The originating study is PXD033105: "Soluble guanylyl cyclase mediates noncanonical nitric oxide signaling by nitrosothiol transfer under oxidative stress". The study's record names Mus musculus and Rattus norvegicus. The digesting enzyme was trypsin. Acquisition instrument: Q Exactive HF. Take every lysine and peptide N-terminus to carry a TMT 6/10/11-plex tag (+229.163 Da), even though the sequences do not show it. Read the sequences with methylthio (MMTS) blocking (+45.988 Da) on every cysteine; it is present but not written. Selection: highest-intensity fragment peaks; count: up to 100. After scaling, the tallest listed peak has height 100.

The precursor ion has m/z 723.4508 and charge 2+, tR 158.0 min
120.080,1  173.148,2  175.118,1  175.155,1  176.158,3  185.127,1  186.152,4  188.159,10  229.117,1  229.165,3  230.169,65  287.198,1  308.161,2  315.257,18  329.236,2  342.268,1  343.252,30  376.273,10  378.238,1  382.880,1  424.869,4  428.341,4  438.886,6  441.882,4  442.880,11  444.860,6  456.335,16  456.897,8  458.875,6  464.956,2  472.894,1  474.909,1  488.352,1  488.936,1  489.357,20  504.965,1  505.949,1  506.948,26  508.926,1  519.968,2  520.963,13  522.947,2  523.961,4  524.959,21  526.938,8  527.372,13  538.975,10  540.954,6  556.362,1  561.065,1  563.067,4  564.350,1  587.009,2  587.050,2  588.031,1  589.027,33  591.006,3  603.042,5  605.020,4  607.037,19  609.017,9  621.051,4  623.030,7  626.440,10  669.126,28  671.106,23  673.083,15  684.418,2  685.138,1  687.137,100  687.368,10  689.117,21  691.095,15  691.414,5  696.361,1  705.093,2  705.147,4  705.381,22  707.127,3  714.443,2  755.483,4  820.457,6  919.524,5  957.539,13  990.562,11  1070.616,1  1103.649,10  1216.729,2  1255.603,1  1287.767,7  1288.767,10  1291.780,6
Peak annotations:
| m/z | ion |
|---|---|
| 376.273 | y1 |
| 489.357 | y2 |
| 691.414 | y4 |
| 820.457 | y5 |
| 919.524 | y6 |
| 990.562 | y7 |
| 1103.649 | y8 |
| 343.252 | b1 |
| 456.335 | b2 |
| 527.372 | b3 |
| 626.440 | b4 |
| 755.483 | b5 |
| 957.539 | b7 |
| 1070.616 | b8 |
| 315.257 | a1 |
| 428.341 | a2 |
| 714.443 | p-H2O²⁺ |
| 230.169 | whole tag |
Candidate sequences:
- LIAVESDLK, probability 99%
Formula: C60[13C]8H118N12[15N]2O19 | Monoisotopic mass: 1444.8907 Da | Mass error: -2.5 ppm | Bonds covered: 7 of 8 | Protein match: Collectin-12 (Colec12, Q4V885) | Position in protein: 83-91 | Organism: Rattus norvegicus | Residues the ladder does not order: S6-D7